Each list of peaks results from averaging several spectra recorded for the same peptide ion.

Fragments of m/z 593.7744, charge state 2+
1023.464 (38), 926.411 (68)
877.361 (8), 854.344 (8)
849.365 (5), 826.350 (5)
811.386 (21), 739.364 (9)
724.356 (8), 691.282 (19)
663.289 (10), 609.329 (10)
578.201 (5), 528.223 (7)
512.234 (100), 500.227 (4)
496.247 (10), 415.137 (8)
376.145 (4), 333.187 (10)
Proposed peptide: YPN[+0.9840]SDLYWK
Match probability: 99%
Matched intensity: 93%
Backbone bonds with an ion: 7 of 8
Protein match: Sucrose synthase 2 (SUS1, P49036)
Organism: Zea mays
Order not fixed by the main ion series: W8-K9
What each peak is: 333.19: y2+; 376.15: b3+; 415.14: PN[+0.9840]SD internal; 496.25: y3+; 512.23: y8++; 528.22: PN[+0.9840]SDL internal; 578.20: b5+; 609.33: y4+; 663.29: a6+; 691.28: b6+; 724.36: y5+; 811.39: y6+; 826.35: a7+; 854.34: b7+; 926.41: y7+; 1023.46: y8+

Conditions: This one is from Zea mays. Precursor fragmentation: CID.